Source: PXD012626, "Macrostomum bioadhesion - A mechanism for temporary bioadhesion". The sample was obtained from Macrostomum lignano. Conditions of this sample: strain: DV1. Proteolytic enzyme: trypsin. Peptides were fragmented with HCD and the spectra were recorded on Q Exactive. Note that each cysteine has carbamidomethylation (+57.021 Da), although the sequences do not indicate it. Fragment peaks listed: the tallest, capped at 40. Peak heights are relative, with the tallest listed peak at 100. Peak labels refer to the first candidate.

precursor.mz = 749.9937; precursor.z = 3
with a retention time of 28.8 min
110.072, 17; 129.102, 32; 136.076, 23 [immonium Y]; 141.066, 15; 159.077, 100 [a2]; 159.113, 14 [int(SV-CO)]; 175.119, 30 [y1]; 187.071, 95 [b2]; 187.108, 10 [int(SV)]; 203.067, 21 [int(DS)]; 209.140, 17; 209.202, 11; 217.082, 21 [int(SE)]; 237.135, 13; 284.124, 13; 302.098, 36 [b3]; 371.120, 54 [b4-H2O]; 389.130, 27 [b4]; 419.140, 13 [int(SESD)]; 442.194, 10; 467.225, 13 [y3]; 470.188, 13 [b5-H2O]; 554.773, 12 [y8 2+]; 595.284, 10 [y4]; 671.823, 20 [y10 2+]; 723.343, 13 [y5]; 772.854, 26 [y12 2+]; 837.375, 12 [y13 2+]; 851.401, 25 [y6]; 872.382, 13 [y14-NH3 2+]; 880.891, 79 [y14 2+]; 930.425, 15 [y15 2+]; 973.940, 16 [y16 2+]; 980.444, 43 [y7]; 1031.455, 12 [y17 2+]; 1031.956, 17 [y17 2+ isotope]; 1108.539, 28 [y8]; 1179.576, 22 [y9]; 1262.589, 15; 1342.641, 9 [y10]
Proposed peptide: DADSVSESDYAKEQQQYER, 99%
Mods: none
Elemental formula: C92H138N26O40
Precursor mass error: +1.3 ppm
Share of listed intensity explained: 85%
Bonds covered: 15 of 18
Neutral mass: 2246.959 Da
Residues whose order the peaks leave open: D1-A2, S8-D9, Y17-E18